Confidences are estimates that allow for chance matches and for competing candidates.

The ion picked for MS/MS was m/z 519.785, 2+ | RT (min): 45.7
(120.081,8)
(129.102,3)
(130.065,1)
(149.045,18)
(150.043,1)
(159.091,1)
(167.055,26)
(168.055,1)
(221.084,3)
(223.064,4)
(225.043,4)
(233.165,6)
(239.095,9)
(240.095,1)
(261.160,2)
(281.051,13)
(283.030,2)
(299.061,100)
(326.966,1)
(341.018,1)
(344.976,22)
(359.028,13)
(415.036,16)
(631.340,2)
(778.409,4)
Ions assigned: {"631.34": "y6", "778.41": "y7", "261.16": "b2", "129.10": "y1-H2O", "233.17": "a2", "120.08": "imm(F)"}
Candidates, best first:
#1 FLFGLANEK, possible
Observed mass: 1037.555 Da

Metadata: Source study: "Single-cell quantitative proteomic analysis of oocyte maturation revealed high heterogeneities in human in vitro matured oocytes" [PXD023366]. The sample is from Homo sapiens. Sample details: material: oocyte (single cell); time: metaphase II; treatment: in vitro maturation. Protease: trypsin. Mass spectrometer: Q Exactive HF. Fragmentation method: HCD.